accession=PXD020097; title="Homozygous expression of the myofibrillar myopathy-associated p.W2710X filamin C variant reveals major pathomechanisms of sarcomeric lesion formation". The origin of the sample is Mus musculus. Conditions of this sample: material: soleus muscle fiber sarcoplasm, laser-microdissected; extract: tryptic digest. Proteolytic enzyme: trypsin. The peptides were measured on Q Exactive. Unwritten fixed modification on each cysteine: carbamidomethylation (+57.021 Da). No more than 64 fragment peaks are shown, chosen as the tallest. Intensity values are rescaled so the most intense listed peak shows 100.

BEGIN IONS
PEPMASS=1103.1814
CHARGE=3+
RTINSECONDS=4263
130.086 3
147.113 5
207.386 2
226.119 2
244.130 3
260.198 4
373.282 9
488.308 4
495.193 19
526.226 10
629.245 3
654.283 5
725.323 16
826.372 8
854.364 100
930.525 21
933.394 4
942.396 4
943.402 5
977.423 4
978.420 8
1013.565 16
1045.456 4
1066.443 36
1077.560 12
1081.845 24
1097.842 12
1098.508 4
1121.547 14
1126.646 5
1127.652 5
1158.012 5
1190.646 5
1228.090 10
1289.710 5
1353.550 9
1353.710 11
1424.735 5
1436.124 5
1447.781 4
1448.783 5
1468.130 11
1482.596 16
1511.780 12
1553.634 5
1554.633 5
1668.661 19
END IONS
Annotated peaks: 147.113 -> y1 +K, 260.198 -> y2 +L, 373.282 -> y3 +L, 488.308 -> y4 +D, 930.525 -> y9, 1077.560 -> y10 +M(ox), 1190.646 -> y11 +L, 1353.710 -> y12 +Y, 1424.735 -> y13 +A, 1511.780 -> y14 +S, 1121.547 -> y21 2+, 526.226 -> b4, 654.283 -> b5 +Q, 725.323 -> b6 +A, 854.364 -> b7 +E, 1066.443 -> b9 +PD, 1353.550 -> b12 +GTE, 1482.596 -> b13 +E, 1553.634 -> b14 +A, 1668.661 -> b15 +D, 942.396 -> b17 2+ +KS, 1468.130 -> b27 2+, 130.086 -> y1-NH3, 1013.565 -> y10-CH4SO, 1126.646 -> y11-CH4SO, 1289.710 -> y12-CH4SO, 1447.781 -> y14-CH4SO, 826.372 -> a7, 1081.845 -> precursor-CH4SO 3+, 244.130 -> int. DK, 629.245 -> int. PDGTEE, 1127.652 -> y11-CH4SO isotope, 1448.783 -> y14-CH4SO isotope, 1554.633 -> b14 isotope
Top candidate: (pyro)-QREEQAEPDGTEEADKSAYLM(ox)GLNSADLLK (very strong, 99%)
Formula: C138H219N37O55S; Calculated monoisotopic mass: 3306.5198 Da; Mass error: +0.8 ppm; Matched intensity: 83%; Backbone bonds with an ion: 19 of 29; Taxon: Mus musculus; Stretches of unproven order: Q1-E4, P8-D9, G10-E12, G22-A26